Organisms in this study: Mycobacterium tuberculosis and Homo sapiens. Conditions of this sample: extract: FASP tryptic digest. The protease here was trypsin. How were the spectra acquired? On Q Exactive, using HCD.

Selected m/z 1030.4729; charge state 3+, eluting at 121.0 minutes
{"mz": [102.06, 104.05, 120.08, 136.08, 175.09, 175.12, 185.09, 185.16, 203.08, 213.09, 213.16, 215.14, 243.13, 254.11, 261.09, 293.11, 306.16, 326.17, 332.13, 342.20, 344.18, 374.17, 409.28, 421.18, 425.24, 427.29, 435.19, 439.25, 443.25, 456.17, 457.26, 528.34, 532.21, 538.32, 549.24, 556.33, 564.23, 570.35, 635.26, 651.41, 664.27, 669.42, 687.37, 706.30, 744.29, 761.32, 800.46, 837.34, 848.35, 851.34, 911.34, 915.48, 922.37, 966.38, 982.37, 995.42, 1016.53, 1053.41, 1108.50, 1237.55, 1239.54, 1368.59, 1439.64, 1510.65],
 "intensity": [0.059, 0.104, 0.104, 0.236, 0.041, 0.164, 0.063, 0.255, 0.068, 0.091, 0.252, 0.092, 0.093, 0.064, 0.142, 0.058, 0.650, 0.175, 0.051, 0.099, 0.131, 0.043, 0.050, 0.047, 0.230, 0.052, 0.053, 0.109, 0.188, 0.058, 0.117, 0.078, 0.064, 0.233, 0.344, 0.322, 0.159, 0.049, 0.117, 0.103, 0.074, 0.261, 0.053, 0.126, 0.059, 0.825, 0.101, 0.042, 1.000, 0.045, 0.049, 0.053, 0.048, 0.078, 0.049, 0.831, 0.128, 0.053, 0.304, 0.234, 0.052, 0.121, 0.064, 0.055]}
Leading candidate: VIETLLMDTPSSYEAAMELFSPDQDMR
Conf.: 99%
PTMs: none
Molecular formula: C133H209N31O47S3
Theoretical neutral mass: 3088.4079 Da
Precursor mass error: -3.6 ppm
Backbone bonds with an ion: 19 of 26
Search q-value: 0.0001
Protein's organism: Homo sapiens
Measured neutral mass: 3088.397 Da
Order not shown by the fragments: V1-I2, P10-A16
Ion assignments:
mz,ion
102.06,Imm-E
104.05,Imm-M
120.08,Imm-F
136.08,Imm-Y
175.09,int AM-CO
175.12,y1
185.09,int PS
185.16,a2
203.08,int AM
213.09,int PD
213.16,b2
215.14,int TL
243.13,int IE
261.09,int ME
293.11,int YE
306.16,y2
326.17,int IET-H2O
332.13,int AME
342.20,b3
344.18,int IET
374.17,int MEL
421.18,y3
425.24,b4-H2O
435.19,int PSSY
443.25,b4
456.17,int PDQD
457.26,int IETL
528.34,a5
538.32,b5-H2O
549.24,y4
556.33,b5
564.23,int PSSYE
651.41,b6-H2O
664.27,y5
669.42,b6
744.29,y6-NH3
761.32,y6
800.46,b7
848.35,y7
915.48,b8
995.42,y8
1016.53,b9
1108.50,y9
1237.55,y10
1368.59,y11